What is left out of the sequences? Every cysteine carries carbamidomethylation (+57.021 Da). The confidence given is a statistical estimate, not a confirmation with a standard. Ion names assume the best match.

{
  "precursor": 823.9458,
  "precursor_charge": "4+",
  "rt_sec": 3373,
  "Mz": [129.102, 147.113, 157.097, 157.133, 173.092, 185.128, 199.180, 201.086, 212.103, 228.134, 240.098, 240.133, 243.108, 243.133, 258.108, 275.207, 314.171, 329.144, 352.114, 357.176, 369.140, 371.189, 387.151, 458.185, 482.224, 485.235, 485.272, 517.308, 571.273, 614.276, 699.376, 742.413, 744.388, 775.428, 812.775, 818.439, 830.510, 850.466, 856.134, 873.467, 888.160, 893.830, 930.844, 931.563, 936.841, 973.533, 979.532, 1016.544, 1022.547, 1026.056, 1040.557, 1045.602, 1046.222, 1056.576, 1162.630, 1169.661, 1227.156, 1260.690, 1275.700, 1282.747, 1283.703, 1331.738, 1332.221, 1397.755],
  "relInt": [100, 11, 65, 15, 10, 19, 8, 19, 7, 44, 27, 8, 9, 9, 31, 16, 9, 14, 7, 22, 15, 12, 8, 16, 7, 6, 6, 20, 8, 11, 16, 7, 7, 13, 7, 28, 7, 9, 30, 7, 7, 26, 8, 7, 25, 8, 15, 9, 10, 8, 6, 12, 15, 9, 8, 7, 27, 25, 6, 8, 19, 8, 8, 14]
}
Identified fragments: 147.11 y1 +K; 275.21 y2 +K; 517.31 y4 +NQ; 830.51 y7 +SLI; 931.56 y8 +T; 1045.60 y9 +N; 1260.69 y11 +SQ; 1397.76 y12 +H; 699.38 y12^2; 1162.63 y20^2; 775.43 y20^3; 1227.16 y21^2 +E; 818.44 y21^3; 1283.70 y22^2 +I; 856.13 y22^3; 893.83 y23^3 +L; 936.84 y24^3 +E; 979.53 y25^3 +Q; 1022.55 y26^3 +E; 1046.22 y27^3 +A; 157.10 b1 +[Carbamyl]-L; 228.13 b2 +A; 357.18 b3 +E; 485.24 b4 +Q; 614.28 b5 +E; 1331.74 y23-NH3^2; 129.10 a1; 173.09 int. AE-CO; 201.09 int. AE; 240.10 int. EQ-H2O; 243.11 int. QN; 243.13 int. EL; 258.11 int. EQ; 329.14 int. AEQ; 369.14 int. EQE-H2O; 371.19 int. QEL; 387.15 int. EQE; 458.19 int. AEQE
First choice: [Carbamyl]-LAEQELIETSERVQLLHSQNTSLINQKK
Match probability: 99%
Chemical formula: C140H238N42O49 | Calculated monoisotopic mass: 3291.7423 Da | Share of listed intensity explained: 78% | Backbone bonds with an ion: 16 of 27

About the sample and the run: Organism of origin: Homo sapiens. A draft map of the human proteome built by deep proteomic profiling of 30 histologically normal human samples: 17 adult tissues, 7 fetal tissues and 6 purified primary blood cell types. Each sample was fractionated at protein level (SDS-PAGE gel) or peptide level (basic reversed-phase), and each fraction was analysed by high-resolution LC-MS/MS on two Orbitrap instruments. The sample: clinical group: histologically normal; time: fetal; material: heart; extract: basic reversed-phase peptide fractionation; method: basic reversed-phase fractionation, LTQ Orbitrap Elite; fraction: 10. The enzyme used for digestion was trypsin. Precursor fragmentation: HCD.